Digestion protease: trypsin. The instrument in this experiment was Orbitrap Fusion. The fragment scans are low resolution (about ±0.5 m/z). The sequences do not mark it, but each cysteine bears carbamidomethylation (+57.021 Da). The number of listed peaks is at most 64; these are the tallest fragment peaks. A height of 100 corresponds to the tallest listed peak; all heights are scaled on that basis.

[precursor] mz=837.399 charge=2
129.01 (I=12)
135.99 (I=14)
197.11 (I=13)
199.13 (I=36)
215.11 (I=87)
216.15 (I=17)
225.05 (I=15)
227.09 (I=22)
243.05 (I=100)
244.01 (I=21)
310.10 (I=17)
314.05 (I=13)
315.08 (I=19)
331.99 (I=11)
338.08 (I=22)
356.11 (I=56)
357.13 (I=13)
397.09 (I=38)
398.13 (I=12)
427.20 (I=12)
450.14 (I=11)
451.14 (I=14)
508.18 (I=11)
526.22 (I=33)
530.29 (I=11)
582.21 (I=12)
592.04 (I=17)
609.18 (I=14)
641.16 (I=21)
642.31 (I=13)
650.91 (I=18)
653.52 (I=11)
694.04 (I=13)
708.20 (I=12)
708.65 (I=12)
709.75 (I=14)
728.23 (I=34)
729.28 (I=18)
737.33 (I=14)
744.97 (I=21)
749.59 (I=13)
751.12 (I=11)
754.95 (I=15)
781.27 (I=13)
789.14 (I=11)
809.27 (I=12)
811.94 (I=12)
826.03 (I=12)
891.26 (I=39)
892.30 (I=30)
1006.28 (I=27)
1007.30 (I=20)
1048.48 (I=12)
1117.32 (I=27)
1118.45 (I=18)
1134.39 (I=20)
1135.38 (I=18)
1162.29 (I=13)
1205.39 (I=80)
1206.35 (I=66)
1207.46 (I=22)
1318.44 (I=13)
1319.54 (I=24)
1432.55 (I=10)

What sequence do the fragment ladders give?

The neutral mass calculated from the precursor m/z 837.399 and charge 2+ is 1672.783 Da.

y ladder (C-terminus first), start = water + proton (19.018):
y2 310.10: +291.08 = a gap consistent with C(+57.02) + M, or K/Q + Y
y3 397.09: +86.99 = S
y4 526.22: +129.13 = E
y5 641.16: +114.94 = D
y6 728.23: +87.07 = S
y7 891.26: +163.03 = Y
y8 1006.28: +115.02 = D
y9 1134.39: +128.11 = K/Q
y10 1205.39: +71.00 = A
y11 1318.44: +113.05 = L/I
End of the y ladder to MH+: 355.35 = an open gap

b series, read from the N-terminus, beginning at a proton (1.007):
b2 243.05: +242.04 = a gap consistent with E + L/I, or K/Q + N
b3 356.11: +113.06 = L/I

These singly charged ions give only part of the sequence: <242.04>LLA(K/Q)DYSDES<291.08>. L stands for leucine or isoleucine, which have the same mass.

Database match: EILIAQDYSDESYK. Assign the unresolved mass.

- EI: calculated 242.127, observed 242.04
- YK: calculated 291.158, observed 291.08
Whole peptide: calculated 1672.783 Da, measured 1672.783.

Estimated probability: 0.99
Peak identities: 243.05: b2+; 215.11: a2+; 1205.39: y10+; 1206.35: y10+ isotope; 356.11: b3+; 891.26: y7+; 397.09: y3+; 728.23: y6+; 526.22: y4+; 1117.32: y9-NH3+; 1006.28: y8+; 338.08: b3-H2O+; 641.16: y5+; 1134.39: y9+; 1007.30: y8+ isotope; 729.28: y6+ isotope; 1135.38: y9+ isotope; 1118.45: y9-NH3+ isotope; 310.10: y2+; 225.05: b2-H2O+; 451.14: b4-H2O+; 135.99: Y immonium; 357.13: b3+ isotope; 1318.44: y11+; 398.13: y3+ isotope; 129.01: y1-H2O+; 508.18: y4-H2O+